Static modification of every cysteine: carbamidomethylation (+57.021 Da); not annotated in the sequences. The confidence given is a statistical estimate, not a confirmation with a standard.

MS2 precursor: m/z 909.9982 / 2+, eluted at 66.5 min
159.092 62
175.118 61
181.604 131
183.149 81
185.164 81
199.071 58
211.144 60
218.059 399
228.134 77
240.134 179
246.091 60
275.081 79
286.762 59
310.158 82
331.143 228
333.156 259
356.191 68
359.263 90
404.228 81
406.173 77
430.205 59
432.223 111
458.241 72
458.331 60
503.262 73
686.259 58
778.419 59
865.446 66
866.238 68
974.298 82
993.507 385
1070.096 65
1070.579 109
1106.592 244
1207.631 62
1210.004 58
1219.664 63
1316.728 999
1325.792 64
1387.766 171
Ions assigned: 175.118 y1; 778.419 y7; 865.446 y8; 993.507 y10; 1106.592 y11; 1316.728 y13; 1387.766 y14; 333.156 b3; 432.223 b4; 503.262 b5; 404.228 a4; 183.149 internal-PL-CO; 211.144 internal-PL
Sequences that fit:
- AFNVAPLLGASASFIANR [99%]
Elemental formula: C83H131N23O23; Precursor error: +1.7 ppm; Intensity explained: 51%; Cleavages seen: 8 of 17; From protein: Dolichyl-diphosphooligosaccharide--protein glycosyltransferase subunit 2 (OstDelta, Q7K110); Species: Drosophila melanogaster; Neutral mass: 1817.982 Da; Termini: one end was not made by the enzyme

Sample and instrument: The specimen is from Drosophila melanogaster. Conditions of this sample: material: ovary; extract: streptavidin-enriched biotinylated peptides. Proteins were proteolysed with trypsin. Spectra from Orbitrap Eclipse, fragmentation method HCD.